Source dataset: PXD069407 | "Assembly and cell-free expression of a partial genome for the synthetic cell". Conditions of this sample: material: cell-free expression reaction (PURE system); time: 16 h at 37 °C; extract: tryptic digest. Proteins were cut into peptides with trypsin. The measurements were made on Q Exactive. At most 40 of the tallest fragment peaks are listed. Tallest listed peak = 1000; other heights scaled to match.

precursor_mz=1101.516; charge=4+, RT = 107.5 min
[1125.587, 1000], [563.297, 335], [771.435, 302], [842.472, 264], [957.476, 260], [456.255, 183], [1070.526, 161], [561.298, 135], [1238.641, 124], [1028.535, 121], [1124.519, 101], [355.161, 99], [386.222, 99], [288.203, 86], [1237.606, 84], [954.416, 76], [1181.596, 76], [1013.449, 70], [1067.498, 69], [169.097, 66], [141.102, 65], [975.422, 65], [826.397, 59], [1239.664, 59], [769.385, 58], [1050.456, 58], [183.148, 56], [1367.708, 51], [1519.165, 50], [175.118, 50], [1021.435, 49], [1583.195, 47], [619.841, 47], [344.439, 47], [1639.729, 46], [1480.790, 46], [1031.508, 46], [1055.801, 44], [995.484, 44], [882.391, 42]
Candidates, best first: {"LRGEPSEGMLC(gsh)SFSELGISDDHSGIIELPADAPIGTDIR": "35%"}
Interpreted peaks: 141.102 is int PA-CO; 169.097 is int PA; 175.118 is y1; 288.203 is y2; 355.161 is int PADA; 386.222 is y7^2; 456.255 is b4; 561.298 is y5; 563.297 is y11^2; 619.841 is y12^2; 769.385 is b7; 771.435 is y7; 826.397 is b8; 842.472 is y8; 1021.435 is b16^2; 1028.535 is y10; 1055.801 is b27^3; 1070.526 is b10; 1125.587 is y11; 1181.596 is y23^2; 1367.708 is y13; 1480.790 is y14; 1583.195 is b27^2; 1639.729 is b28^2